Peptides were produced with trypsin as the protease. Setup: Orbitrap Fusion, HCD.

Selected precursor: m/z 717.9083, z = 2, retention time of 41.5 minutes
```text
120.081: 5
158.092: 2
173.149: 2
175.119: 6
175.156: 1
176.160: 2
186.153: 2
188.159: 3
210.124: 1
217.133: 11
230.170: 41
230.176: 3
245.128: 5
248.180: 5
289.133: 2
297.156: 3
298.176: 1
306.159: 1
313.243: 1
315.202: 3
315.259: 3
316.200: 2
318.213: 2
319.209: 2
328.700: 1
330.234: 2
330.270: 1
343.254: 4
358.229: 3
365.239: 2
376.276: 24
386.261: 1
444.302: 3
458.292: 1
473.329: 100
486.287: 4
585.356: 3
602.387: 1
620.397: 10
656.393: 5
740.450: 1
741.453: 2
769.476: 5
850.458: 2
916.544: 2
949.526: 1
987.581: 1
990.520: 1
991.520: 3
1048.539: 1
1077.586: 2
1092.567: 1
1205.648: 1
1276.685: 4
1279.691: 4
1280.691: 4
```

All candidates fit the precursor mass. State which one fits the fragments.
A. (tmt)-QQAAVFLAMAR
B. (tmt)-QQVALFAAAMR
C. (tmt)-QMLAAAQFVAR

B, sequence (tmt)-QQVALFAAAMR.

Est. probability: 99%
Peak annotations: 230.170 [intact tag], 175.119 [y1+], 120.081 [imm. F], 656.393 [b4+], 769.476 [b5+], 486.287 [b2+], 358.229 [b1+], 585.356 [b3+], 289.133 [y2-NH3+], 330.234 [a1+], 158.092 [y1-NH3+], 1077.586 [y10+], 850.458 [y8+], 916.544 [b6+], 949.526 [y9+], 306.159 [y2+], 458.292 [a2+], 987.581 [b7+]